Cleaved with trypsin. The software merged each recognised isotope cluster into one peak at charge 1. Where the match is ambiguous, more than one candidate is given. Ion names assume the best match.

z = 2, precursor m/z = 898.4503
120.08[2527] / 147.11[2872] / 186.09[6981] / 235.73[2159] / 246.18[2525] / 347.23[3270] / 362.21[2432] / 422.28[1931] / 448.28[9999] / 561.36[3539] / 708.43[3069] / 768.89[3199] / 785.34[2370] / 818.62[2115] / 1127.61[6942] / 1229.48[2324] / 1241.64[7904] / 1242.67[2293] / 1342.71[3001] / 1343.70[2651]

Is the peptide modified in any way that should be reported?
No, nothing to report.

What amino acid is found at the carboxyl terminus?
Lysine [K].

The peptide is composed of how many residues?
Peptide length = 17 residues.

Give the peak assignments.
147.11 = y1; 246.18 = y2; 347.23 = y3; 448.28 = y4; 561.36 = y5; 708.43 = y6; 1127.61 = y10; 1342.71 = y12; 186.09 = b2; 768.89 = y14-NH3++; 362.21 = int. FIT; 120.08 = imm. F

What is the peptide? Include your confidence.
NAGPNTNGSQFFITTVK (almost certain, 99%)

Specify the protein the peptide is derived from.
Peptidyl-prolyl cis-trans isomerase (LOC118268330, A0A2H1V328, Spodoptera frugiperda), residues 102 to 118 (other genes whose proteins hold it: 1).

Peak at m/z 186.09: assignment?
The peak at m/z 186.09 is the ion b2, which here means the first 2 residues (NA), charge 1+.

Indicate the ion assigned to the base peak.
The annotation at m/z 448.28 is y4, which stands for the last 4 residues (TTVK), charge 1+.

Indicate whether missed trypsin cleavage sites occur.
None present.